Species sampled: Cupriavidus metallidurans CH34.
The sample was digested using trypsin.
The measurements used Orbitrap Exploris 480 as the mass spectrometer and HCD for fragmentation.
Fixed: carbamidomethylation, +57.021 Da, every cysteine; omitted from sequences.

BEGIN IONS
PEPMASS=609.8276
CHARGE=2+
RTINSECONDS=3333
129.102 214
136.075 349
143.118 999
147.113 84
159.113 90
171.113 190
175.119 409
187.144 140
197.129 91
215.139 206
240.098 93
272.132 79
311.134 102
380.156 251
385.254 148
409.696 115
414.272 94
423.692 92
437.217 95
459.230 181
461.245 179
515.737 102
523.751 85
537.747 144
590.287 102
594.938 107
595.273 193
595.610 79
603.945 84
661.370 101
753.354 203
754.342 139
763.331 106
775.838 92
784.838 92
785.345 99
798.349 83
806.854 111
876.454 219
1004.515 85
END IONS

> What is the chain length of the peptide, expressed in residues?
Residue count: 10.

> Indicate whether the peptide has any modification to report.
No, none.

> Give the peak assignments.
175.12: y1 +R
385.25: y3 +PI
661.37: y5 +FE
876.45: y7 +SQ
1004.52: y8 +Q
215.14: b2 +LT
197.13: b2-H2O
187.14: a2

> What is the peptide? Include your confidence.
LTQSQFEPIR
Confidence in the match: 99%
Close rivals: -

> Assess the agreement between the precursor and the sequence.
The theoretical m/z is 609.8275, which gives an error of +0.2 ppm.

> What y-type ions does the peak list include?
y1, y3, y5, y7 and y8.

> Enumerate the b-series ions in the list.
b2.